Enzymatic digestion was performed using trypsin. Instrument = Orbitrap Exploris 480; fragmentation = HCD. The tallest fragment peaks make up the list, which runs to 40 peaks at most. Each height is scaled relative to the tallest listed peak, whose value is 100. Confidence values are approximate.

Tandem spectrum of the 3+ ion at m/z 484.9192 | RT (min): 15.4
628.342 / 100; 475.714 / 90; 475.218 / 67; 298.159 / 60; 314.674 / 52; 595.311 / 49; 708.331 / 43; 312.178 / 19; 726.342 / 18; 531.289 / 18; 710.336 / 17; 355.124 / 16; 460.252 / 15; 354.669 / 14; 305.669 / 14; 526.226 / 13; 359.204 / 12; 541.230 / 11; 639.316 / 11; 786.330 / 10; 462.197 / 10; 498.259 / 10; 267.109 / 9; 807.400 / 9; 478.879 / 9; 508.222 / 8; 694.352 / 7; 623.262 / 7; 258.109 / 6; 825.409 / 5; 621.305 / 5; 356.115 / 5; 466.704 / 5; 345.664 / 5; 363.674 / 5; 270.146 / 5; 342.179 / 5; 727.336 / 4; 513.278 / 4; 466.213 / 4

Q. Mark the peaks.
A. 359.204 = y3+ +PSR, 460.252 = y4+ +T, 531.289 = y5+ +A, 628.342 = y6+ +P, 314.674 = y6++, 267.109 = b2+ +HE, 526.226 = b5+ +TGT, 639.316 = b6+ +L, 726.342 = b7+ +S, 363.674 = b7++, 825.409 = b8+ +V, 342.179 = y3-NH3+, 513.278 = y5-H2O+, 305.669 = y6-H2O++, 621.305 = b6-H2O+, 708.331 = b7-H2O+, 354.669 = b7-H2O++, 807.400 = b8-H2O+, 270.146 = internal PAT

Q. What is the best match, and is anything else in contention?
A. HETGTLSVPATPSR
Chance of being right: 0.99

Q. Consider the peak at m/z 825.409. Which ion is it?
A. The peak at m/z 825.409 belongs to b8+, i.e. the first 8 residues (HETGTLSV), charge 1+.